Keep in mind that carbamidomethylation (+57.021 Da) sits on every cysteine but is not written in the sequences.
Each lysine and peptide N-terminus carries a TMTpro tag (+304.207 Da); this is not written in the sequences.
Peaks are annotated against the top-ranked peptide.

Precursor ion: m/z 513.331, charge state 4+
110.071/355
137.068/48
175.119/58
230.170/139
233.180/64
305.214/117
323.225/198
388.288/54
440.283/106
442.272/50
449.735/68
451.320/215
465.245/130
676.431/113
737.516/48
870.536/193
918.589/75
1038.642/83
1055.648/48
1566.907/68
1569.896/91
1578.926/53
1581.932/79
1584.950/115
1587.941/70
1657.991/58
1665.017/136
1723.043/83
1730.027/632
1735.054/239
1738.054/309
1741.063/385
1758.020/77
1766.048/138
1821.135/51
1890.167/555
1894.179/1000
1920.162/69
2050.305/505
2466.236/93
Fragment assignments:
2050.305	prec
451.320	y1
305.214	whole tag
1038.642	b4
737.516	b1
Best candidate: KVSDKEK
Confidence: 0.90
PTMs: only the fixed ones; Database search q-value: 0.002; Protein match: Dynamin-like GTPase OPA1, mitochondrial (Opa1, Q2TA68); Residues: 208-214; Precursor neutral mass: 2049.295 Da; Order not shown by the fragments: V2-D4, K5-E6

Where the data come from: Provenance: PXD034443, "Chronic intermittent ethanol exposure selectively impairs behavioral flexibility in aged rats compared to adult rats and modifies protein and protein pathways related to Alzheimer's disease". Organism of origin: Rattus norvegicus. The sample: material: hippocampus; time: young adult (8 weeks old at start); tmt mix: ethanol gavage and water gavage rats; fraction: 16. Peptides were generated by digestion with trypsin. Mass spectrometer: Q Exactive HF.